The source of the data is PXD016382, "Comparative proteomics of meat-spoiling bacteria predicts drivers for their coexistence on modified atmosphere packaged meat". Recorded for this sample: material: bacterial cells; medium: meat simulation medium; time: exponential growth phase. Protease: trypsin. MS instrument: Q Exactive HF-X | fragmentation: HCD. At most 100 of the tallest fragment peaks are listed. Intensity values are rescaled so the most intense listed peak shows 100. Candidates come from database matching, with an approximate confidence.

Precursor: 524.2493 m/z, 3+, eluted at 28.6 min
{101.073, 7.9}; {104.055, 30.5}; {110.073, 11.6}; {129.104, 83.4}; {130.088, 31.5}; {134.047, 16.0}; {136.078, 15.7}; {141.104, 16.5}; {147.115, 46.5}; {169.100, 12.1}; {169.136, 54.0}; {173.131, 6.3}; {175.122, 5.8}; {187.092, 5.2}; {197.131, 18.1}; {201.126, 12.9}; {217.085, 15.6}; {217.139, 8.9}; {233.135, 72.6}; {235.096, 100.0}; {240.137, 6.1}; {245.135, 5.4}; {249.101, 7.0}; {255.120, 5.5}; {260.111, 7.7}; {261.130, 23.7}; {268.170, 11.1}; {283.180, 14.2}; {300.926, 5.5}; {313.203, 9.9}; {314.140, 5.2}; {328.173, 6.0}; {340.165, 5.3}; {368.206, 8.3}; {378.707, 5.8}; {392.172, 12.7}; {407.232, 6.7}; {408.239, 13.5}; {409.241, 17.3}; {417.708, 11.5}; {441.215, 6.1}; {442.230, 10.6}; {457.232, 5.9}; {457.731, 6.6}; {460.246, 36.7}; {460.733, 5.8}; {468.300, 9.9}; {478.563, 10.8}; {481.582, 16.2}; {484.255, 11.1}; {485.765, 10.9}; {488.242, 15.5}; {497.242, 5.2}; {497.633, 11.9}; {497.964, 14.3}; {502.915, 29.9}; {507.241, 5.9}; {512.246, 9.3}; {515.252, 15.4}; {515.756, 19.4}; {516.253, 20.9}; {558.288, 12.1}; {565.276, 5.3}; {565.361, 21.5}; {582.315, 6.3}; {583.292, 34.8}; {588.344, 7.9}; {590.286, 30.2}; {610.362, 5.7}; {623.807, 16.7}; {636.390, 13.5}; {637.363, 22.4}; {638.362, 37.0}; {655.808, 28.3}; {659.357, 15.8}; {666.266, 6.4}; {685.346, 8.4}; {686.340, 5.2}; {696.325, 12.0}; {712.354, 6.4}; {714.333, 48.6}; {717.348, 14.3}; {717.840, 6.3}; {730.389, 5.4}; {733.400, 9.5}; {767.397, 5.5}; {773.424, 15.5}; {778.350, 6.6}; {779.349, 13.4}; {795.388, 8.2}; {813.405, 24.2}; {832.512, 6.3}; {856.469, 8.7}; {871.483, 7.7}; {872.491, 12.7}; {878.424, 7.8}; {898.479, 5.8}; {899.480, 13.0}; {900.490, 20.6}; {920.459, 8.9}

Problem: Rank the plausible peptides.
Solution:
#1 M[Oxidation]LMMQM[Oxidation]GQKPSEK: 95%

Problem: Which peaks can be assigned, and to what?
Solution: 147.115 -> y1, 460.246 -> y4, 588.344 -> y5, 773.424 -> y7, 920.459 -> y8, 460.733 -> y8^2, 590.286 -> y10^2, 655.808 -> y11^2, 712.354 -> y12^2, 261.130 -> b2, 392.172 -> b3, 129.104 -> y1-H2O, 130.088 -> y1-NH3, 442.230 -> y4-H2O, 378.707 -> y7-NH3^2, 856.469 -> y8-CH4SO, 515.756 -> y9-H2O^2, 516.253 -> y9-NH3^2, 558.288 -> y10-CH4SO^2, 623.807 -> y11-CH4SO^2, 197.131 -> b2-CH4SO, 328.173 -> b3-CH4SO, 233.135 -> a2, 502.915 -> prec-CH4SO^3, 314.140 -> internal PSE, 101.073 -> immonium Q, 104.055 -> immonium M

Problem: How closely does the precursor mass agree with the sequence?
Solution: From the calculated m/z, 524.2414, an error of +15.1 ppm follows.